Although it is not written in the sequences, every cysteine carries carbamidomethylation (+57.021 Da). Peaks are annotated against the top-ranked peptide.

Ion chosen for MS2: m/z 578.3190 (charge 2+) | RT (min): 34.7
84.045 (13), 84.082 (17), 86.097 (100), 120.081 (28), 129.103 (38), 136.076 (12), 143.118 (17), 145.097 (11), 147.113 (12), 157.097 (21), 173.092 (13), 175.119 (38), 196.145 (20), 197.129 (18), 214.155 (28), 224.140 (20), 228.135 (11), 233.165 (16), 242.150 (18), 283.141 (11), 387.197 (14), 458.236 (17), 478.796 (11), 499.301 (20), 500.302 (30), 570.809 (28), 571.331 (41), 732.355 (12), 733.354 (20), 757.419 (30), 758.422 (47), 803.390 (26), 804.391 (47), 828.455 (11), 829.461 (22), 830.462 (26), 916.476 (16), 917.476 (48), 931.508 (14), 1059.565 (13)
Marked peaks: y1 +R (175.119), y4 +PLN (499.301), b2 +VG (157.097), b3 +A (228.135), a2 (129.103), immonium L/I (86.097)
Suggested sequence: VGATAWAPLNR [90%]
Precursor error: +3.3 ppm | Precursor neutral mass: 1154.623 Da

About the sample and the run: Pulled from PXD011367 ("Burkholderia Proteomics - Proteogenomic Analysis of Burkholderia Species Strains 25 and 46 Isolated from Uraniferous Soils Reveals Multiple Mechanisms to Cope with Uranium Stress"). Organism of origin: Burkholderia sp. H5.7(2011). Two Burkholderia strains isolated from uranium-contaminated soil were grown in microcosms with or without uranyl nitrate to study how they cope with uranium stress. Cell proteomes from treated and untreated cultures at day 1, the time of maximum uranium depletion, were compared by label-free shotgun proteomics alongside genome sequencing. Experimental condition: strain: SRS-46; genome: SAMN08567954; material: cells; treatment: untreated (no uranium); dose: 0 µM uranium; time: 1 day; medium: 4 M medium with 0.04% yeast extract. The digestion used trypsin. Mass spectrometer used: Q Exactive.